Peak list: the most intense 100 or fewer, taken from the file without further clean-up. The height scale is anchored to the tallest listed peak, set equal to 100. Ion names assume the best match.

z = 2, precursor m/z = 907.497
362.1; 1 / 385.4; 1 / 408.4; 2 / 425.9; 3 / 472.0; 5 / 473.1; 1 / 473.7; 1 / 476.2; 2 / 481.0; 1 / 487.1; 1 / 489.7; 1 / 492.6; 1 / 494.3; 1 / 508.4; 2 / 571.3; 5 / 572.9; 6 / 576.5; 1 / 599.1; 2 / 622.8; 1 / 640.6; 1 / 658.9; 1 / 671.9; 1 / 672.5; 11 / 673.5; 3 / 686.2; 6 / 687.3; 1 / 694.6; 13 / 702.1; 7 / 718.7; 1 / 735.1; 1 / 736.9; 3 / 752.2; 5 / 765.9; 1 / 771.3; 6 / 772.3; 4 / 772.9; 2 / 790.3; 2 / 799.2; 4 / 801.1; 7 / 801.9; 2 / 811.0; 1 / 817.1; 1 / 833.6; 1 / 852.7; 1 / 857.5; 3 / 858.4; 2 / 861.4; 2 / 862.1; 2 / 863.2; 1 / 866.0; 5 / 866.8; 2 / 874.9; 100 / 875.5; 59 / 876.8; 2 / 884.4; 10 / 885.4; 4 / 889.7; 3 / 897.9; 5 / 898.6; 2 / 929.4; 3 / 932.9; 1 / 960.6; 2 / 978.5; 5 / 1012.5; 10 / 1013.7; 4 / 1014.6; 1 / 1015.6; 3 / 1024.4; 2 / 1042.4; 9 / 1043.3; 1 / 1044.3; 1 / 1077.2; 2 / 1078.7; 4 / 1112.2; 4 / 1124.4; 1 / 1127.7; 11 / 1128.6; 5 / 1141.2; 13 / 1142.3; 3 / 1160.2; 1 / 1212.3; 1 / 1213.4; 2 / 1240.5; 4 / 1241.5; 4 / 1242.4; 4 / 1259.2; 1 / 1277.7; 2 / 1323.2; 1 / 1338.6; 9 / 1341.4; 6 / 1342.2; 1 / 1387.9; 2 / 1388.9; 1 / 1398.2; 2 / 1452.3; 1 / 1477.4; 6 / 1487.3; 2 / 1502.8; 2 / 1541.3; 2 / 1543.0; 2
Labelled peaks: 702.1 y6, 1241.5 y11, 1338.6 y12, 476.2 b4, 686.2 b6, 799.2 b7, 1112.2 b10, 1341.4 b12, 771.3 a7, 687.3 b6 iso1, 1242.4 y11 iso1, 1342.2 b12 iso1
Interpretation: M(+15.99)SQLPLIEAITQGQLR - 0.90
Matched intensity: 12%; Backbone bonds with an ion: 6 of 15; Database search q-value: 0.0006; Protein's organism: Trichococcus patagoniensis

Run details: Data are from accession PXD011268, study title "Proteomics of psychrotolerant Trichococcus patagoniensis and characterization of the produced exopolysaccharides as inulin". Species sampled: Trichococcus patagoniensis. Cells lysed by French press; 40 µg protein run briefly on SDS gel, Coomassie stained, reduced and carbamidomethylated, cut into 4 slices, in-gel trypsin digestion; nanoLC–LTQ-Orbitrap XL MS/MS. Sample conditions: strain: DSM 18806T; material: cells; treatment: growth at 0 °C; extract: French press lysate, in-gel tryptic digest; fraction: gel slice d. Protease for the digest: trypsin. Fragmentation type: CID. Expect fragment mass errors of up to 0.5 m/z.